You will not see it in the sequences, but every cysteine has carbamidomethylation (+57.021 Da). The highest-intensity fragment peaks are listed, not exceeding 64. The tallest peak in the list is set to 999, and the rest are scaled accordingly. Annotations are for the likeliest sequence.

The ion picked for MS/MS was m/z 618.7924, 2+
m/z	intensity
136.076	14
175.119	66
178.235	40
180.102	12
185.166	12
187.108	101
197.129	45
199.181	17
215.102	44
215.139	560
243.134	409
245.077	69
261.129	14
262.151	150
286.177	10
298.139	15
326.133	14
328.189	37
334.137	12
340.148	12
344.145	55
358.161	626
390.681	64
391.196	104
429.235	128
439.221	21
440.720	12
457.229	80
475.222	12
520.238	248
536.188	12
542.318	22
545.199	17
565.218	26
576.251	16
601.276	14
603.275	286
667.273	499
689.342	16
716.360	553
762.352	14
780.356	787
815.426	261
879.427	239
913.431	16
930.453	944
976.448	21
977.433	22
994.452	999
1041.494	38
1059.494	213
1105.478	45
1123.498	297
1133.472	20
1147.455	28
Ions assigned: 175.119: y1 +R, 262.151: y2 +S, 391.196: y3 +E, 520.238: y4 +E, 667.273: y5 +M[+15.9949], 334.137: y5++, 780.356: y6 +L, 390.681: y6++, 879.427: y7 +V, 994.452: y8 +D, 1123.498: y9 +E, 243.134: b2 +LE, 358.161: b3 +D, 457.229: b4 +V, 603.275: y5-CH4SO, 716.360: y6-CH4SO, 762.352: y6-H2O, 815.426: y7-CH4SO, 930.453: y8-CH4SO, 976.448: y8-H2O, 977.433: y8-NH3, 1059.494: y9-CH4SO, 1105.478: y9-H2O, 340.148: b3-H2O, 439.221: b4-H2O, 215.139: a2, 429.235: a4, 187.108: internal DV-CO, 215.102: internal DV, 245.077: internal ED, 261.129: internal LM[+15.9949], 326.133: internal EDV-H2O, 328.189: internal DVL, 344.145: internal EDV, 475.222: internal DVLM[+15.9949]
Call: LEDVLM[+15.9949]EESR - confident
PTMs: oxidation on M6 | Mass error: -0.1 ppm | Explained intensity: 95% | Bond coverage: 9 of 9

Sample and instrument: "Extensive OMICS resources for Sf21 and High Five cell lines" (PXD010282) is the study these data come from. Species in the dataset: Spodoptera frugiperda and Trichoplusia ni. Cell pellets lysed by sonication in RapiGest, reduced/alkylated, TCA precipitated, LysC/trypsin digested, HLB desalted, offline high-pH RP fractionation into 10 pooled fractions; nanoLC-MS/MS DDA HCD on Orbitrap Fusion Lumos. Sample details: strain: High Five; material: cells; extract: tryptic peptides, high pH reversed-phase prefractionated; method: MaxQuant Andromeda peak list, HCD FTMS. The proteins underwent trypsin digestion. Multiply charged fragments may be listed at their singly charged m/z, since the data were charge-deconvoluted.